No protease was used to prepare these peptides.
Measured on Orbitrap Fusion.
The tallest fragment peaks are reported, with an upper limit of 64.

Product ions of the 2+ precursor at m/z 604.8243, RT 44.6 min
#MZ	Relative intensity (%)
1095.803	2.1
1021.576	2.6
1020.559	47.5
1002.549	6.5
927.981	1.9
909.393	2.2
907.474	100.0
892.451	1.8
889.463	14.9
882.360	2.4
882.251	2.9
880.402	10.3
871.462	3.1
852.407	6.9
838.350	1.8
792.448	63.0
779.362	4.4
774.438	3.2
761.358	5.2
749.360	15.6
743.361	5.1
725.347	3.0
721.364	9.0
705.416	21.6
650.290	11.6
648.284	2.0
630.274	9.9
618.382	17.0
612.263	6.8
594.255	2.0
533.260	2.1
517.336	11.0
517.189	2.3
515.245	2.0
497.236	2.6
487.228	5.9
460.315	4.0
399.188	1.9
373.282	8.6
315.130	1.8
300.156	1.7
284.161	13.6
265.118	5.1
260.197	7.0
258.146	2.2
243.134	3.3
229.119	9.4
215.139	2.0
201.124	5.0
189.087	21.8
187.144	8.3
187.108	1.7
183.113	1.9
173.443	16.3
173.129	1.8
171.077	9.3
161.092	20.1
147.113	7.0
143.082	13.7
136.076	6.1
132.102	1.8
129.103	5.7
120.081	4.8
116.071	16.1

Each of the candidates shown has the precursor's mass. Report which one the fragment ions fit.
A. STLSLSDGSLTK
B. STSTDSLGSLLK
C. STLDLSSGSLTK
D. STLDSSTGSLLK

Candidate D: STLDSSTGSLLK.

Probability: 99%
Peaks accounted for:
mz,ion
147.113,y1+
260.197,y2+
373.282,y3+
460.315,y4+
517.336,y5+
618.382,y6+
705.416,y7+
792.448,y8+
907.474,y9+
1020.559,y10+
189.087,b2+
129.103,y1-H2O+
774.438,y8-H2O+
889.463,y9-H2O+
1002.549,y10-H2O+
171.077,b2-H2O+
284.161,b3-H2O+
399.188,b4-H2O+
161.092,a2+
173.129,internal SL-CO
183.113,internal SL-H2O
187.144,internal TL-CO
201.124,internal SL
215.139,internal TL
229.119,internal LD
258.146,internal GSL